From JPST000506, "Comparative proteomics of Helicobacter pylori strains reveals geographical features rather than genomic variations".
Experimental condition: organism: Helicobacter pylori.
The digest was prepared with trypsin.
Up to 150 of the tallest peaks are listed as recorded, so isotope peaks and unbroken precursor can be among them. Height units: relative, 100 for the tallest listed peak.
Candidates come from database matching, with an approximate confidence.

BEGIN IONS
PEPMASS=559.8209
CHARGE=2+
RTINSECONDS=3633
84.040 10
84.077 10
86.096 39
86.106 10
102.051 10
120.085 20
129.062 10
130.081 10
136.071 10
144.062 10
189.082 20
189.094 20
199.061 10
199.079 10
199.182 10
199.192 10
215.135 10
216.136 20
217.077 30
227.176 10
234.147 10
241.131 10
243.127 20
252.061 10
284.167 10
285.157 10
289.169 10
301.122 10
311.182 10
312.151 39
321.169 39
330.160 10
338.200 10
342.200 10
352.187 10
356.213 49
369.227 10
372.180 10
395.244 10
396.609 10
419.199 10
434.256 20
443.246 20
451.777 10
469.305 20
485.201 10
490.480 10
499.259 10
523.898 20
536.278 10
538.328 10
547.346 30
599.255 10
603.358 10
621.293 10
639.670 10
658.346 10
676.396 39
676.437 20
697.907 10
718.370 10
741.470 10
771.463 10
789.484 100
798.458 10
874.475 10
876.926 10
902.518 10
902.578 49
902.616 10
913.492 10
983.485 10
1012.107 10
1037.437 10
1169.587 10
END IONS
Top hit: DTIIEILSSK (prob. 99%)
PTMs: none; Chemical formula: C49H87N11O18; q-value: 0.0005; Protein match: Flagellar protein FliL (fliL, A0AB37V1A8); Protein's organism: Helicobacter pylori; Neutral mass: 1117.627 Da; Order not shown by the fragments: D1-T2, S9-K10
Peak labels: 86.10: immonium L/I, 216.14: y2-H2O, 234.15: y2, 312.15: b3-H2O, 330.16: b3, 395.24: y7²⁺, 434.26: y4, 443.25: b4, 451.78: y8²⁺, 469.31: int IIEI, 547.35: y5, 676.40: y6, 771.46: y7-H2O, 789.48: y7, 798.46: b7